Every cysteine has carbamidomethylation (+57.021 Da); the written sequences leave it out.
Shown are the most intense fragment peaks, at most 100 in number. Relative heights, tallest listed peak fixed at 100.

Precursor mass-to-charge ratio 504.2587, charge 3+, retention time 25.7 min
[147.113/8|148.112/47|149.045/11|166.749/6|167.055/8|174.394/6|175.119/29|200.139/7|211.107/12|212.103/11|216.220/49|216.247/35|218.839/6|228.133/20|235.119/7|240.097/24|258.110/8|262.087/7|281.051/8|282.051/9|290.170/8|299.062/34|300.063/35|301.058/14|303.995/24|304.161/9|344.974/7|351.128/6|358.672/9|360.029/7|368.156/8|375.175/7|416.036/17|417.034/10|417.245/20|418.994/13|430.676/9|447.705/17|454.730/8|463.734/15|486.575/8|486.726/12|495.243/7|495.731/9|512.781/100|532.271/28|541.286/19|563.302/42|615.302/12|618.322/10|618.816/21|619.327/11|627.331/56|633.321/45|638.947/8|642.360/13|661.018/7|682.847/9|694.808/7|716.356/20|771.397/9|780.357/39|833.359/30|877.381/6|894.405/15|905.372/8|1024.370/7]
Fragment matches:
175.119 y1
240.097 b2-18
258.110 b2
368.156 b3-18
512.781 y8^2+
563.302 y9^2+
618.322 y10-18^2+
618.816 y10-17^2+
627.331 y10^2+
642.360 y5
682.847 y11-17^2+
771.397 y6
Interpretation: EQQTPREPEQLR
Assignment confidence: confident
Close rivals: n/a
Molecular formula: C62H103N21O23
Bond coverage: 6 of 11
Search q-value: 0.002
Protein match: Heterogeneous nuclear ribonucleoprotein A1a isoform X1 (hnrnpa1a, A0A8M9QHJ0)
Residues: 27-38
Order not fixed by the main ion series: E1-Q2, P5-R6, P8-L11
Probably mixed in: LNM[+15.9949]TDIER, charge 2, m/z 504.25; its peaks: b2 228.133, y2 304.161, y3 417.245, y4 532.271, y5 633.321, y6 780.357

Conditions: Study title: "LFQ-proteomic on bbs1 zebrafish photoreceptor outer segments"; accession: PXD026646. This sample is of Danio rerio origin. The sample: material: photoreceptor outer segments (retina); genotype: bbs1 knockout; time: adult, 5 months; extract: sucrose gradient enriched outer segments. Digested with trypsin. MS2 spectra: HCD, acquired on Q Exactive HF.